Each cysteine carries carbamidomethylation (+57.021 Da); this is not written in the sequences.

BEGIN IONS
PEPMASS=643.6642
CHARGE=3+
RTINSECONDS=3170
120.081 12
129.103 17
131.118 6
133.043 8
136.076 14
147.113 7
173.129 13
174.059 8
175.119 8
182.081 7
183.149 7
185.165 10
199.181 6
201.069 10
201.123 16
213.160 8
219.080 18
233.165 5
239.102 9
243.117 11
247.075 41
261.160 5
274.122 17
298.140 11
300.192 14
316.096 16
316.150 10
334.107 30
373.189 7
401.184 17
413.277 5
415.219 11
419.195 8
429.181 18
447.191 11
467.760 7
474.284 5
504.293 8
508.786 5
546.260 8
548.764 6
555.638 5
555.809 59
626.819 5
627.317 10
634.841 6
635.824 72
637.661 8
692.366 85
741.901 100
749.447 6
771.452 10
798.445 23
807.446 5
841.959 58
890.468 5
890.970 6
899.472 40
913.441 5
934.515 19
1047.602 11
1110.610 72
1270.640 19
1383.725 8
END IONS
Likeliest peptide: MDSLVLCPTYFKLWR
Estimated confidence: high, 99%
Alternatives: none in contention
Modifications: only the fixed ones | Formula: C90H137N21O22S2 | Monoisotopic mass: 1927.9688 Da | Neutral mass: 1927.971 Da
Peak assignments:
175.119,y1
474.284,y3
749.447,y5
1110.610,y8
555.809,y8++
1270.640,y9
635.824,y9++
1383.725,y10
692.366,y10++
741.901,y11++
798.445,y12++
841.959,y13++
899.472,y14++
247.075,b2
334.107,b3
447.191,b4
546.260,b5
626.819,y9-H2O++
627.317,y9-NH3++
890.468,y14-H2O++
316.096,b3-H2O
429.181,b4-H2O
219.080,a2
419.195,a4
637.661,p-H2O+++
173.129,int. SL-CO
185.165,int. LV-CO
201.123,int. SL
213.160,int. LV
274.122,int. LC
298.140,int. DSL-H2O
300.192,int. SLV
316.150,int. DSL
373.189,int. VLC
413.277,int. SLVL
415.219,int. DSLV
120.081,imm(F)
133.043,imm(C(cam))
136.076,imm(Y)
890.970,y14-H2O++ iso1

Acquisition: Sample conditions: run type: standard. Fragmentation method: HCD. Sample: chemically synthesised peptides.